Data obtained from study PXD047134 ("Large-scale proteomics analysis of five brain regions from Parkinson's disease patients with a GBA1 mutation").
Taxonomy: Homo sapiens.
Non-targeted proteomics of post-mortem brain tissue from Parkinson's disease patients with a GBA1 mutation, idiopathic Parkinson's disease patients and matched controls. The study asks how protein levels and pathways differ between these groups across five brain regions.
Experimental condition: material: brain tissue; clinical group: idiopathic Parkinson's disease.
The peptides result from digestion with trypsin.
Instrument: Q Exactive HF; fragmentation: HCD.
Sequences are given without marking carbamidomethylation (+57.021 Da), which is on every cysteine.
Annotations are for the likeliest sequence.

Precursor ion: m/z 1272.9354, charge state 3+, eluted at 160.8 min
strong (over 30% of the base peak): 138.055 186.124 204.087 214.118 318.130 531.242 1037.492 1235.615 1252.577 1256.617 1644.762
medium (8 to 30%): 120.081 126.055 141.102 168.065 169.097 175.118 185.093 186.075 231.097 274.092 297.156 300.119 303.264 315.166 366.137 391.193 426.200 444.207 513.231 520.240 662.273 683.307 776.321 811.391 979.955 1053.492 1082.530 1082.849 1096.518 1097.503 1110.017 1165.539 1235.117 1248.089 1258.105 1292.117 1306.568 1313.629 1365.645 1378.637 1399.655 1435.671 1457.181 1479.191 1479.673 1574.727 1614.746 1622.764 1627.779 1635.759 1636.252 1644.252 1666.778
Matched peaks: {"y1": 175.118, "y3": 391.193, "y4": 520.240, "y5": 683.307, "y6": 811.391, "y8": 1037.492, "y10": 1165.539, "y11": 1252.577, "y12": 1365.645, "b2": 214.118, "b3": 315.166, "b4": 444.207, "b5": 531.242, "b13": 1306.568, "b3-H2O": 297.156, "b4-H2O": 426.200, "b5-H2O": 513.231, "a2": 186.124, "internal TES-H2O": 300.119, "internal TES": 318.130, "imm F": 120.081}
Peptide: NVTESPSFSAGDNPPVLFSSDFRISGAPEKYESER [probable]
Modified residues: none
Elemental formula: C167H250N44O59
Precursor error: -1.9 ppm
Bond coverage: 14 of 34
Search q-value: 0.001
Protein match: Myelin-associated glycoprotein (MAG, P20916)
Location: 541-575
Taxon: Homo sapiens
Neutral mass: 3815.784 Da